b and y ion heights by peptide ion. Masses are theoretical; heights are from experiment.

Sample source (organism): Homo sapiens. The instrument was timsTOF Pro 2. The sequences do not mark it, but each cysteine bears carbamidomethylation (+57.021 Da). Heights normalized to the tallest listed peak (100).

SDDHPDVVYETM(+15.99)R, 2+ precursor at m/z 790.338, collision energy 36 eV
423.202,17 <y3>
455.152,97 <b4>
552.245,39 <y4>
667.232,46 <b6>
715.308,73 <y5>
766.300,41 <b7>
814.376,36 <y6>
865.369,100 <b8>
913.445,47 <y7>
1028.432,37 <b9>
1125.525,93 <y9>

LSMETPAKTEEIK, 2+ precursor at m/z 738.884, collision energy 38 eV
260.197,96 <y2>
389.239,80 <y3>
518.282,15 <y4>
619.330,63 <y5>
730.344,100 <b7>
858.439,51 <b8>
1217.572,70 <b11>

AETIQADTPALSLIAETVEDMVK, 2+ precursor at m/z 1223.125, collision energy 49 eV
302.135,41 <b3>
377.222,41 <y3>
415.219,70 <b4>
492.249,18 <y4>
543.277,50 <b5>
614.314,70 <b6>
621.291,57 <y5>
729.341,100 <b7>
821.407,30 <y7>
830.389,82 <b8>
927.442,15 <b9>
998.479,15 <b10>
1021.487,49 <y9>
1111.563,15 <b11>
1134.571,14 <y10>
1247.655,20 <y11>

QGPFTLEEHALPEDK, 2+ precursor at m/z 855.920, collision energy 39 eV
262.140,70 <y2>
391.182,45 <y3>
488.235,100 <y4>
531.256,16 <b5>
601.319,66 <y5>
672.356,77 <y6>
809.415,14 <y7>
902.425,59 <b8>
938.458,30 <y8>
1039.484,49 <b9>
1110.521,74 <b10>
1180.584,33 <y10>
1223.605,16 <b11>

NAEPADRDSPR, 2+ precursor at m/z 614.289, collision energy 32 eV
315.130,28 <b3>
359.204,50 <y3>
474.231,43 <y4>
630.332,87 <y5>
754.348,93 <b7>
869.375,100 <b8>
913.449,22 <y8>
956.407,57 <b9>

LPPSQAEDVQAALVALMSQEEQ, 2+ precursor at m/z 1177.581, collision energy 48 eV
405.162,61 <y3>
523.287,53 <b5>
533.220,100 <y4>
594.325,37 <b6>
620.252,92 <y5>
723.367,90 <b7>
751.293,61 <y6>
838.394,16 <b8>
864.377,89 <y7>
935.414,84 <y8>
937.463,48 <b9>
1034.482,42 <y9>
1065.521,16 <b10>
1136.558,66 <b11>
1147.566,47 <y10>
1207.595,32 <b12>
1218.604,18 <y11>
1320.679,79 <b13>

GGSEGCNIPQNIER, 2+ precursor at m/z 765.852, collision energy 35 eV
304.162,27 <y2>
331.125,36 <b4>
417.246,20 <y3>
531.289,37 <y4>
548.177,21 <b6>
659.347,54 <y5>
662.220,9 <b7>
756.400,100 <y6>
775.304,60 <b8>
869.484,21 <y7>
983.527,46 <y8>
1143.557,37 <y9>
1200.579,26 <y10>

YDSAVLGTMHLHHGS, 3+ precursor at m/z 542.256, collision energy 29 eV
279.098,32 <b2>
300.130,35 <y3>
366.130,49 <b3>
437.167,35 <b4>
437.189,45 <y4>
460.214,65 <y8++>
488.725,100 <y9++>
536.235,28 <b5>
545.267,83 <y10++>
550.273,23 <y5>
594.790,39 <b11++>
594.801,87 <y11++>
630.319,25 <y12++>
649.319,38 <b6>
673.835,89 <y13++>
687.332,39 <y6>
731.349,46 <y14++>
731.848,30 <b13++>
760.359,32 <b14++>
818.373,18 <y7>
919.420,34 <y8>
976.442,17 <y9>
1075.488,24 <b10>
1089.526,20 <y10>

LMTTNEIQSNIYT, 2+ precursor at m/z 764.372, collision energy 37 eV
245.132,100 <b2>
283.129,70 <y2>
561.270,27 <b5>
597.288,46 <y5>
690.313,26 <b6>
725.346,27 <y6>
803.397,25 <b7>
931.455,59 <b8>
1132.530,53 <b10>

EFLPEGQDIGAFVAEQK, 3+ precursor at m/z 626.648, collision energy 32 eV
275.171,18 <y2>
277.118,29 <b2>
361.198,21 <y6++>
390.202,12 <b3>
404.214,28 <y3>
425.227,16 <y8++>
475.251,77 <y4>
481.769,21 <y9++>
487.255,10 <b4>
539.282,13 <y10++>
574.320,71 <y5>
616.298,23 <b5>
673.319,14 <b6>
721.388,48 <y6>
744.870,29 <y14++>
792.425,25 <y7>
801.378,7 <b7>
801.412,21 <y15++>
849.446,100 <y8>
916.405,33 <b8>
962.531,15 <y9>
1029.489,12 <b9>
1077.557,9 <y10>
1086.510,5 <b10>
1262.638,14 <y12>
1304.616,13 <b12>

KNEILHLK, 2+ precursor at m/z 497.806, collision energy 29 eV
243.145,28 <b2>
260.197,58 <y2>
372.188,13 <b3>
397.256,74 <y3>
485.272,31 <b4>
510.340,26 <y4>
598.356,49 <b5>
623.424,45 <y5>
735.415,39 <b6>
752.466,82 <y6>
848.499,81 <b7>
866.509,100 <y7>

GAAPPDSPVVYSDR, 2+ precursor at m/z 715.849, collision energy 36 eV
290.146,82 <y2>
297.156,47 <b4>
377.178,43 <y3>
509.235,22 <b6>
540.241,94 <y4>
596.267,49 <b7>
639.310,65 <y5>
738.378,20 <y6>
835.431,25 <y7>
891.457,45 <b10>
922.463,96 <y8>
1037.490,100 <y9>
1134.543,20 <y10>

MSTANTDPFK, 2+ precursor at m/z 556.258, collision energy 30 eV
219.080,42 <b2>
294.181,49 <y2>
320.127,52 <b3>
391.165,30 <b4>
391.234,77 <y3>
505.208,8 <b5>
506.261,50 <y4>
606.255,15 <b6>
607.309,43 <y5>
721.282,26 <b7>
721.352,80 <y6>
792.389,100 <y7>
893.436,45 <y8>
980.468,80 <y9>